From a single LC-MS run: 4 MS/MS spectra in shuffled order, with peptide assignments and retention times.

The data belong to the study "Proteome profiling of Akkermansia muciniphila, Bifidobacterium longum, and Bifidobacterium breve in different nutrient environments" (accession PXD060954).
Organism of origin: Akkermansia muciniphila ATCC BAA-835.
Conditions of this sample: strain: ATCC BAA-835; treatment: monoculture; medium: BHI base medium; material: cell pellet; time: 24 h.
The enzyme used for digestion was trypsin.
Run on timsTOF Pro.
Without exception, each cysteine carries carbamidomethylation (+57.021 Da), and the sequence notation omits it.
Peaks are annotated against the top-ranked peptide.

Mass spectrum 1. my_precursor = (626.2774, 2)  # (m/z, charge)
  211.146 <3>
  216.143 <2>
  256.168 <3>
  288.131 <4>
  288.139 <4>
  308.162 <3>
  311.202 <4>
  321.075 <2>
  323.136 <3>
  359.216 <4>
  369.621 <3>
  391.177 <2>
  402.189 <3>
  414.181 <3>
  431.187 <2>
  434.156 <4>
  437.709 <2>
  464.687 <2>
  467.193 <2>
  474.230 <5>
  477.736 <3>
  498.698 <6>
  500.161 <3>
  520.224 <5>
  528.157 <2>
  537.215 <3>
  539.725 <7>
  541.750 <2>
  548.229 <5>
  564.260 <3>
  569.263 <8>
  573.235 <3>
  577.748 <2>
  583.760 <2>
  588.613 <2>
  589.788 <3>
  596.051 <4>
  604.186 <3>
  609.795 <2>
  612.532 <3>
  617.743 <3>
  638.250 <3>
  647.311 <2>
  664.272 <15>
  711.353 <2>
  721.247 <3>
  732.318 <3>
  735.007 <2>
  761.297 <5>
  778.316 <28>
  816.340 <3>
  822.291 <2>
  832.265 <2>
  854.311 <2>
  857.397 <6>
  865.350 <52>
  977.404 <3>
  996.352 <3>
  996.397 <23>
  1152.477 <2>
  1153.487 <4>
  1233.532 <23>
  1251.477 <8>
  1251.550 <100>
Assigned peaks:
mz,ion
256.168,b3
391.177,y3
474.230,b5
498.698,y9(2+)
520.224,y4
539.725,y10-17(2+)
548.229,y10(2+)
664.272,y6
732.318,b8
761.297,y7-17
778.316,y7
865.350,y8
996.397,y9
1152.477,y11
1251.550,parent
Interpretation: VGVMSNGSEDEK, probability 0.99
Elution time: 8.6 minutes

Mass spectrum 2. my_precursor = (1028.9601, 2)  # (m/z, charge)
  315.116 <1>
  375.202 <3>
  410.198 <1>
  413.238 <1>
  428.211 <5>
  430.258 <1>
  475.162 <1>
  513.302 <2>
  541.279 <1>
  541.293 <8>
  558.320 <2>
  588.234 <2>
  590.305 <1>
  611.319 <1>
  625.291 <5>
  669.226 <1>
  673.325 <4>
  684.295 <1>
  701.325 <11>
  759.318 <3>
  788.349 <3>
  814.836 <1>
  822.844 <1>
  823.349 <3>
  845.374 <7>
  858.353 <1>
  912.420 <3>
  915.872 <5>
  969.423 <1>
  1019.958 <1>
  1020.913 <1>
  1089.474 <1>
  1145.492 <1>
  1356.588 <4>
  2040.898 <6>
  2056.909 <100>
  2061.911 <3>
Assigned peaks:
mz,ion
375.202,y3
413.238,b4
428.211,int(IDAQ)
513.302,a5
541.293,b5
625.291,y5
673.325,a6
684.295,b6-17
701.325,b6
788.349,y6
822.844,y14(2+)
845.374,y7
858.353,y15(2+)
912.420,b8
915.872,y16(2+)
1019.958,parent-18(2+)
1145.492,y10
1356.588,y12
2056.909,parent
Interpretation: IIDAQCPNGGWGYSYNNK, probability 0.99
Elution time: 15.1 minutes

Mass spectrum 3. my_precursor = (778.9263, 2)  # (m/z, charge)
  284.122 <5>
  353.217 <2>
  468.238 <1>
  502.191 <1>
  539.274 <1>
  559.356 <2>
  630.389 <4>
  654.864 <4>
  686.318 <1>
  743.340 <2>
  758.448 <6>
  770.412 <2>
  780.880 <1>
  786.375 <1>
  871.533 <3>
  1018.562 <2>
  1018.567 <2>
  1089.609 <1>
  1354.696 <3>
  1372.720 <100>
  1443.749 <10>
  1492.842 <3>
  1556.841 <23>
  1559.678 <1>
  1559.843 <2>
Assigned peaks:
mz,ion
284.122,int(PAD)
353.217,b4
468.238,b5
502.191,int(PADAM[Oxidation])
539.274,b6
559.356,y5
630.389,y6
686.318,b7
758.448,y7
770.412,parent-17(2+)
871.533,y8
1018.567,y9
1089.609,y10
1354.696,y13-18
1372.720,y13
1443.749,y14
1556.841,parent
Interpretation: IAPADAM[Oxidation]LQASAILR, probability 0.99
Elution time: 18.6 minutes

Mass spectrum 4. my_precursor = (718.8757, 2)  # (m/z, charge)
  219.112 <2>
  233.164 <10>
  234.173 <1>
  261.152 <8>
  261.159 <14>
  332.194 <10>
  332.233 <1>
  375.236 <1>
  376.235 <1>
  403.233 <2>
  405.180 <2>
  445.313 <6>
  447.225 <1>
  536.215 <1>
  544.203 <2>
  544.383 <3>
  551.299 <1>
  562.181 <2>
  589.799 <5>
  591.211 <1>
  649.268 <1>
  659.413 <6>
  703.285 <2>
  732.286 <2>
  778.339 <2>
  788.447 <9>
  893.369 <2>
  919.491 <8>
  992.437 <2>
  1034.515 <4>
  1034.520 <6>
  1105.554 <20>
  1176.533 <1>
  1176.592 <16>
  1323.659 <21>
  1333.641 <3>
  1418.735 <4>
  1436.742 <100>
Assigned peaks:
mz,ion
219.112,int(FA)
233.164,a2
261.159,b2
332.194,b3
375.236,a4
403.233,b4
445.313,y4
544.383,y5
659.413,y6
778.339,b7
788.447,y7
893.369,b8
919.491,y8
992.437,b9
1034.520,y9
1105.554,y10
1176.592,y11
1323.659,y12
1436.742,parent
Interpretation: LFAADMEDVLGKK, probability 0.99
Elution time: 18.7 minutes